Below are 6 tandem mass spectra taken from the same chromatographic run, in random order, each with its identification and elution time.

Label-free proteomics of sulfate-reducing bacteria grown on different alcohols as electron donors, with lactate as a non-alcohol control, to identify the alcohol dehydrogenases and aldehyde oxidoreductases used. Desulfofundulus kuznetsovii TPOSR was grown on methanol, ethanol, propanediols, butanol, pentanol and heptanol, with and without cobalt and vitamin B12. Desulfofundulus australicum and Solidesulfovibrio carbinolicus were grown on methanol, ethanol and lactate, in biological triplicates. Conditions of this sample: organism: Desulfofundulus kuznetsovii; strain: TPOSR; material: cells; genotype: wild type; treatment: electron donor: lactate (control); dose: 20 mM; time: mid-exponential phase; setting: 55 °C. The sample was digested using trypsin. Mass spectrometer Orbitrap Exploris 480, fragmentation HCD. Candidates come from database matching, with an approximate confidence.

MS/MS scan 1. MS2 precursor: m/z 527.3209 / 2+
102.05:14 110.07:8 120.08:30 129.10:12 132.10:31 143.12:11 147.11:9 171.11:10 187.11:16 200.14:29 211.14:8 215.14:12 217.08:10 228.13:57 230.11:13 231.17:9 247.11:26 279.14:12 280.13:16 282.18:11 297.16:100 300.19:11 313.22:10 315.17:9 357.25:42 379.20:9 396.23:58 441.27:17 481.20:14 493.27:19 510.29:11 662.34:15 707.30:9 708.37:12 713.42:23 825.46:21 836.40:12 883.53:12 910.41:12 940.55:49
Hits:
1. IGGINEIPLK (almost certain)
Fragment assignments:
102.05 14 immonium E
110.07 8 n/a
120.08 30 n/a
129.10 12 y(1)-H2O
132.10 31 n/a
143.12 11 a(2)
147.11 9 y(1)
171.11 10 b(2)
187.11 16 n/a
200.14 29 a(3)
211.14 8 n/a
215.14 12 n/a
217.08 10 n/a
228.13 57 b(3)
230.11 13 n/a
231.17 9 n/a
247.11 26 n/a
279.14 12 n/a
280.13 16 n/a
282.18 11 n/a
297.16 100 n/a
300.19 11 y(5)^2
313.22 10 n/a
315.17 9 n/a
357.25 42 y(3)
379.20 9 n/a
396.23 58 n/a
441.27 17 n/a
481.20 14 n/a
493.27 19 n/a
510.29 11 n/a
662.34 15 n/a
707.30 9 n/a
708.37 12 n/a
713.42 23 y(6)
825.46 21 n/a
836.40 12 n/a
883.53 12 y(8)
910.41 12 n/a
940.55 49 y(9)
Elution time: 22.4 minutes

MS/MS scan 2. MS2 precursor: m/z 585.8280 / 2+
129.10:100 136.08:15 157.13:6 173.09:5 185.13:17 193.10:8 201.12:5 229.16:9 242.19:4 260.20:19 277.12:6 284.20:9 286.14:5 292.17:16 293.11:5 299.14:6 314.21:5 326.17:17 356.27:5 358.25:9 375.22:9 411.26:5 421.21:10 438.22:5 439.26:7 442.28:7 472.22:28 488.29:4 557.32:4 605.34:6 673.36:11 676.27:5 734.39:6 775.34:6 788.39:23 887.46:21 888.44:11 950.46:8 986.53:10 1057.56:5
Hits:
1. IAVVDGQGGGIGK (almost certain)
Fragment assignments:
129.10 100 y(1)-H2O
136.08 15 n/a
157.13 6 a(2)
173.09 5 n/a
185.13 17 b(2)
193.10 8 n/a
201.12 5 n/a
229.16 9 n/a
242.19 4 n/a
260.20 19 n/a
277.12 6 n/a
284.20 9 b(3)
286.14 5 n/a
292.17 16 n/a
293.11 5 n/a
299.14 6 n/a
314.21 5 n/a
326.17 17 n/a
356.27 5 n/a
358.25 9 n/a
375.22 9 n/a
411.26 5 n/a
421.21 10 n/a
438.22 5 n/a
439.26 7 n/a
442.28 7 n/a
472.22 28 n/a
488.29 4 y(6)
557.32 4 n/a
605.34 6 n/a
673.36 11 y(8)
676.27 5 n/a
734.39 6 n/a
775.34 6 n/a
788.39 23 y(9)
887.46 21 y(10)
888.44 11 n/a
950.46 8 n/a
986.53 10 y(11)
1057.56 5 y(12)
Elution time: 12.7 minutes

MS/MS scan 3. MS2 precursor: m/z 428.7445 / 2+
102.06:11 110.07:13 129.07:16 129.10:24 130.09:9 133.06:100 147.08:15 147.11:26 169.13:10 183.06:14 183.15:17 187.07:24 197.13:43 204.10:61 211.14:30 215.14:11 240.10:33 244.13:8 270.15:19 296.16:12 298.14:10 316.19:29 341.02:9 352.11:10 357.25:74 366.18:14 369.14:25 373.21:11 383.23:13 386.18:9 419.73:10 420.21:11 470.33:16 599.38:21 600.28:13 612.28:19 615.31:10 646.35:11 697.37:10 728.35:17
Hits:
1. EQELPIK (almost certain)
Fragment assignments:
102.06 11 a(1)
110.07 13 n/a
129.07 16 n/a
129.10 24 y(1)-H2O
130.09 9 y(1)-NH3
133.06 100 n/a
147.08 15 n/a
147.11 26 y(1)
169.13 10 n/a
183.06 14 n/a
183.15 17 n/a
187.07 24 n/a
197.13 43 n/a
204.10 61 n/a
211.14 30 n/a
215.14 11 n/a
240.10 33 b(2)-H2O
244.13 8 n/a
270.15 19 n/a
296.16 12 n/a
298.14 10 n/a
316.19 29 n/a
341.02 9 n/a
352.11 10 n/a
357.25 74 y(3)
366.18 14 n/a
369.14 25 b(3)-H2O
373.21 11 n/a
383.23 13 n/a
386.18 9 n/a
419.73 10 n/a
420.21 11 n/a
470.33 16 y(4)
599.38 21 y(5)
600.28 13 n/a
612.28 19 n/a
615.31 10 n/a
646.35 11 n/a
697.37 10 n/a
728.35 17 n/a
Elution time: 11.6 minutes

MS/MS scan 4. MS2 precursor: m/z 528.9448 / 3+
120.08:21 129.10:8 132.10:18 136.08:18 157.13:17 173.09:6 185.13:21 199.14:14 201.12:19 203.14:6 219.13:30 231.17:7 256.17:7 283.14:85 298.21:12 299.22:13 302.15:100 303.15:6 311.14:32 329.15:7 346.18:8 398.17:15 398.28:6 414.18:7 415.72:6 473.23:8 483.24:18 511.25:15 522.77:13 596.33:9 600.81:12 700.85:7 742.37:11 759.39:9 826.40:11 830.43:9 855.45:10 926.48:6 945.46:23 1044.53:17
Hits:
1. IAAEGVVDAYIHGGGR (almost certain)
Fragment assignments:
120.08 21 n/a
129.10 8 n/a
132.10 18 n/a
136.08 18 immonium Y
157.13 17 a(2)
173.09 6 n/a
185.13 21 b(2)
199.14 14 n/a
201.12 19 n/a
203.14 6 n/a
219.13 30 n/a
231.17 7 n/a
256.17 7 b(3)
283.14 85 n/a
298.21 12 n/a
299.22 13 n/a
302.15 100 n/a
303.15 6 n/a
311.14 32 n/a
329.15 7 AAEG internal
346.18 8 y(4)
398.17 15 n/a
398.28 6 n/a
414.18 7 n/a
415.72 6 y(8)^2
473.23 8 y(9)^2
483.24 18 y(5)
511.25 15 n/a
522.77 13 y(10)^2
596.33 9 y(6)
600.81 12 y(12)^2
700.85 7 y(14)^2
742.37 11 n/a
759.39 9 y(7)
826.40 11 n/a
830.43 9 y(8)
855.45 10 n/a
926.48 6 n/a
945.46 23 y(9)
1044.53 17 y(10)
Elution time: 26.8 minutes

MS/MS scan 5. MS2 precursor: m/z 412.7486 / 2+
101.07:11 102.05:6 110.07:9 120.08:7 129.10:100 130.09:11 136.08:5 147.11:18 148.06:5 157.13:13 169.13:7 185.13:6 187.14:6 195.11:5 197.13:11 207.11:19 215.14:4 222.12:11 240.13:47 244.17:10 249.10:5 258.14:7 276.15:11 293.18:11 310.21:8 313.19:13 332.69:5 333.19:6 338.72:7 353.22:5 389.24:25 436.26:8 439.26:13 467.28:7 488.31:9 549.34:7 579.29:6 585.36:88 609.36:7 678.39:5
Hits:
1. [-17.0265]-QKPVLEK (almost certain)
Fragment assignments:
101.07 11 immonium Q
102.05 6 immonium E
110.07 9 n/a
120.08 7 n/a
129.10 100 y(1)-H2O
130.09 11 y(1)-NH3
136.08 5 n/a
147.11 18 y(1)
148.06 5 n/a
157.13 13 n/a
169.13 7 PV-CO internal
185.13 6 n/a
187.14 6 n/a
195.11 5 n/a
197.13 11 PV internal
207.11 19 n/a
215.14 4 n/a
222.12 11 b(2)-H2O
240.13 47 b(2)
244.17 10 n/a
249.10 5 n/a
258.14 7 y(2)-H2O
276.15 11 y(2)
293.18 11 y(5)^2
310.21 8 PVL internal
313.19 13 n/a
332.69 5 n/a
333.19 6 n/a
338.72 7 n/a
353.22 5 n/a
389.24 25 y(3)
436.26 8 b(4)
439.26 13 PVLE internal
467.28 7 n/a
488.31 9 y(4)
549.34 7 b(5)
579.29 6 n/a
585.36 88 y(5)
609.36 7 n/a
678.39 5 b(6)
Elution time: 7.8 minutes

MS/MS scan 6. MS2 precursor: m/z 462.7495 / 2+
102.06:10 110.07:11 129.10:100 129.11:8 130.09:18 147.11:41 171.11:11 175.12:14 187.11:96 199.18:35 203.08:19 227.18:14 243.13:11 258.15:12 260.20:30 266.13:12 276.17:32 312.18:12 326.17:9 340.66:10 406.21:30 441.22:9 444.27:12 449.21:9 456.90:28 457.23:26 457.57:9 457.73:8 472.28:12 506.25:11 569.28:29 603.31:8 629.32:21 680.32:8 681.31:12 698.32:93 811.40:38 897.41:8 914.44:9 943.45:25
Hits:
1. ILEQEHR (almost certain)
Fragment assignments:
102.06 10 immonium E
110.07 11 immonium H
129.10 100 n/a
129.11 8 immonium R
130.09 18 n/a
147.11 41 n/a
171.11 11 n/a
175.12 14 y(1)
187.11 96 n/a
199.18 35 a(2)
203.08 19 n/a
227.18 14 b(2)
243.13 11 n/a
258.15 12 n/a
260.20 30 n/a
266.13 12 n/a
276.17 32 n/a
312.18 12 y(2)
326.17 9 n/a
340.66 10 y(5)-H2O^2
406.21 30 y(6)^2
441.22 9 y(3)
444.27 12 n/a
449.21 9 n/a
456.90 28 n/a
457.23 26 n/a
457.57 9 n/a
457.73 8 n/a
472.28 12 n/a
506.25 11 n/a
569.28 29 y(4)
603.31 8 n/a
629.32 21 n/a
680.32 8 n/a
681.31 12 n/a
698.32 93 y(5)
811.40 38 y(6)
897.41 8 n/a
914.44 9 n/a
943.45 25 n/a
Elution time: 6.2 minutes